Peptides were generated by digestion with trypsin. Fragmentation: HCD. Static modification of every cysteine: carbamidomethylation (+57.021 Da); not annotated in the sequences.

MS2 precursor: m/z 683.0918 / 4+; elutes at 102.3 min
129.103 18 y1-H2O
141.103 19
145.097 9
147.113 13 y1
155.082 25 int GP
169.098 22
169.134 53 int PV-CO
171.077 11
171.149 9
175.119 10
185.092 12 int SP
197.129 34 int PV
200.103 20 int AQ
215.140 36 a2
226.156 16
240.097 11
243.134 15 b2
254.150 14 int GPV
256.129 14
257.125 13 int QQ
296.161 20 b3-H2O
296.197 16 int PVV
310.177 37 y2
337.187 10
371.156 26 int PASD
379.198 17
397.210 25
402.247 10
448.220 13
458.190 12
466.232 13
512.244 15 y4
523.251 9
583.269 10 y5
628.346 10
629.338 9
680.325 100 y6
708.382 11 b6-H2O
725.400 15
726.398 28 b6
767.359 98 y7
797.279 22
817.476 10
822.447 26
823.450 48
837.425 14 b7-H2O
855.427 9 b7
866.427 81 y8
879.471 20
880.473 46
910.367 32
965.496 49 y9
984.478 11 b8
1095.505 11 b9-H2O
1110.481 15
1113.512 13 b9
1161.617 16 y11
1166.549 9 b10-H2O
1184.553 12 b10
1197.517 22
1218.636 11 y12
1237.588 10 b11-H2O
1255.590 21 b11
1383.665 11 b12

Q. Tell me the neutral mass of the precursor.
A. 2728.338 Da, obtained as 4 × (m/z − 1.00728).

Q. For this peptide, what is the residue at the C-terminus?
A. Residue: lysine (K).

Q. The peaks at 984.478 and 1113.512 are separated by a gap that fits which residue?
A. A difference of 129.034 is observed; it matches glutamate (E), residue mass 129.043.

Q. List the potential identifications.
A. ELAQRQEEEAAQQGPVVVSPASDYK
Confidence in the match: very strong
Looks chimeric with: APSSLIDDCMEK, 2+, precursor 683.31. Ions: b2 169.098, b3 256.129, y6 797.279, y7 910.367, y9 1110.481, y10 1197.517